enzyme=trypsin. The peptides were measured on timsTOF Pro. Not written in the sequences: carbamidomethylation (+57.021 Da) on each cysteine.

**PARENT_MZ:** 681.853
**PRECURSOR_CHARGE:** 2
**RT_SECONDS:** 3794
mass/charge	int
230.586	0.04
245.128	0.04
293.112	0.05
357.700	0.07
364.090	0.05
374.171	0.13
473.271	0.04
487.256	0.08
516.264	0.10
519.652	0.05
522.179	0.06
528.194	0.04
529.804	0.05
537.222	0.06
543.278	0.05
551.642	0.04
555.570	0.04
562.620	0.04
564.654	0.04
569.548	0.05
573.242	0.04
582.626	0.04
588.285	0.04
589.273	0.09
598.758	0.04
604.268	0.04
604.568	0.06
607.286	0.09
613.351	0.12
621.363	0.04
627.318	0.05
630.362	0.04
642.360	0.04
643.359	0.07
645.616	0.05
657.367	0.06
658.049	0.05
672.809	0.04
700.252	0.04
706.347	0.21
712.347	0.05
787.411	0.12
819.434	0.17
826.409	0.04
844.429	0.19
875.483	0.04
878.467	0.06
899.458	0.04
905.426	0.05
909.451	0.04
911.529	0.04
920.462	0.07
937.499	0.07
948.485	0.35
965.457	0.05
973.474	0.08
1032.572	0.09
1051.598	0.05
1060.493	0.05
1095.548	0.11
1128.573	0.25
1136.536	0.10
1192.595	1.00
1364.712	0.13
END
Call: GLPFELVNQAM[Oxidation]K - very strong
Modifications: oxidation on M11 | Calculated mass: 1361.7013 Da | Intensity explained: 41% | Observed mass: 1361.691 Da
Annotated peaks: 374.171 PFE internal; 487.256 LPFE internal; 588.285 y10-NH3++; 607.286 y5+; 642.360 y6-CH4SO+; 657.367 b6+; 706.347 y6+; 819.434 y7+; 948.485 y8+; 1095.548 y9+; 1192.595 y10+